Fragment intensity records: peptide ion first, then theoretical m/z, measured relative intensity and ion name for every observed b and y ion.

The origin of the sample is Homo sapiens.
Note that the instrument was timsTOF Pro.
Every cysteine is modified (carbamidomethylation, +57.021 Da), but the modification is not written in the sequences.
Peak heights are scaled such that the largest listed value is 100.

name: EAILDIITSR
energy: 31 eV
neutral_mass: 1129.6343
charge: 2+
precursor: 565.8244
data:
  314.17: 46.6  # b3
  363.20: 68.6  # y3
  476.28: 37.1  # y4
  589.37: 100.0  # y5
  704.39: 57.3  # y6
  817.48: 37.1  # y7
  930.56: 22.0  # y8

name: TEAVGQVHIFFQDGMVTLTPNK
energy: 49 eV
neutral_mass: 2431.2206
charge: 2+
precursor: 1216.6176
data:
  261.16: 22.8  # y2
  302.13: 40.1  # b3
  358.21: 100.0  # y3
  401.20: 40.8  # b4
  458.22: 25.5  # b5
  459.26: 34.7  # y4
  572.34: 23.5  # y5
  586.28: 65.6  # b6
  673.39: 55.8  # y6
  685.35: 57.8  # b7
  772.46: 34.4  # y7
  822.41: 39.1  # b8
  903.50: 20.1  # y8
  935.49: 52.4  # b9
  960.52: 42.2  # y9
  1075.55: 28.2  # y10
  1082.56: 9.2  # b10
  1203.60: 7.5  # y11
  1229.63: 19.0  # b11
  1350.67: 20.1  # y12
  1357.69: 17.3  # b12
  1472.72: 7.8  # b13
  1497.74: 37.1  # y13
  1660.78: 17.3  # b15

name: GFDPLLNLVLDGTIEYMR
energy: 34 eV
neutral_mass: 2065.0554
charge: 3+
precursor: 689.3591
data:
  469.22: 48.9  # y3
  530.26: 90.4  # b5
  598.27: 83.0  # y4
  711.35: 62.2  # y5
  757.39: 53.3  # b7
  869.42: 40.7  # y7
  870.47: 100.0  # b8
  984.45: 42.2  # y8
  1097.53: 47.4  # y9

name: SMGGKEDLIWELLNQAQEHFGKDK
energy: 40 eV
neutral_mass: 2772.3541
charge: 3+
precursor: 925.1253
data:
  231.11: 39.0  # b5++
  447.26: 24.8  # y4
  559.27: 100.0  # b10++
  590.26: 22.4  # b6
  594.32: 63.8  # y5
  623.79: 71.9  # b11++
  705.29: 37.1  # b7
  707.86: 63.3  # y12++
  764.40: 22.4  # y13++
  818.37: 30.5  # b8
  860.43: 10.5  # y7
  893.45: 74.3  # b16++
  931.46: 40.5  # b9
  957.47: 27.6  # b17++
  988.48: 16.2  # y8
  1059.52: 31.4  # y9
  1187.58: 12.9  # y10
  1246.58: 25.7  # b11
  1278.15: 57.1  # y22++

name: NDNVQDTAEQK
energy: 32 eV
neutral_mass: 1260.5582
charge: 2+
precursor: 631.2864
data:
  275.17: 69.3  # y2
  344.12: 62.2  # b3
  404.21: 50.0  # y3
  443.19: 56.4  # b4
  475.25: 62.2  # y4
  571.25: 50.7  # b5
  576.30: 45.7  # y5
  691.33: 49.3  # y6
  819.38: 53.6  # y7
  918.45: 100.0  # y8